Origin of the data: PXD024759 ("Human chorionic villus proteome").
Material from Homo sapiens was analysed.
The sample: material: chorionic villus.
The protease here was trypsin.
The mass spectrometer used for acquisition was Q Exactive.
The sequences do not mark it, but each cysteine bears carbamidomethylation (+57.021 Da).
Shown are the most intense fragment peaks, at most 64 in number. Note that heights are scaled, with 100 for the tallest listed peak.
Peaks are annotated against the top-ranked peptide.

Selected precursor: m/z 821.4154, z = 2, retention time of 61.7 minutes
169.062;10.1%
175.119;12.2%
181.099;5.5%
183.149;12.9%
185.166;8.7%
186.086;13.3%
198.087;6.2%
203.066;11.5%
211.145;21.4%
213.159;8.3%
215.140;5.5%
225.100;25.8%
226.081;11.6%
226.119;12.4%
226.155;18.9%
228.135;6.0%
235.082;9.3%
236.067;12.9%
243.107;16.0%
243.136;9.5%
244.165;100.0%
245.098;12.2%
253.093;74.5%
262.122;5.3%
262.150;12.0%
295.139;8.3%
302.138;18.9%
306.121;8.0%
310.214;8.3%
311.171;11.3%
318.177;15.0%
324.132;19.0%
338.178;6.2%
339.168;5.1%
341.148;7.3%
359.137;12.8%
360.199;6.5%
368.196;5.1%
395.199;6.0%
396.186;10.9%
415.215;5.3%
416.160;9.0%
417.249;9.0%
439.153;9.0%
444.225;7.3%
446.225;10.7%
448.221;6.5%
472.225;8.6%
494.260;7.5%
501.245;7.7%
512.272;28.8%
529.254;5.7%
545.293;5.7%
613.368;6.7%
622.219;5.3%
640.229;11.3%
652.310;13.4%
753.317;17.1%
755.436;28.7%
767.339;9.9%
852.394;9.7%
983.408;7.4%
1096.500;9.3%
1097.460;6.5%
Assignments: a2 (225.100), b2-18 (235.082), b2 (253.093), b3-18 (306.121), y3 (318.177), b3 (324.132), y4 (417.249), b4 (439.153), y6-64 (613.368), b6-18 (622.219), b6 (640.229), b7 (753.317), b8 (852.394)
Sequence: DHADSNIVIM(ox)LVGNK (0.99)
Calculated monoisotopic mass: 1640.8192 Da; Intensity explained: 26%; Backbone bonds with an ion: 8 of 14; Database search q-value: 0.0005; Neutral mass: 1640.816 Da; Stretches of unproven order: D1-H2, S5-N6, I9-L11, G13-K15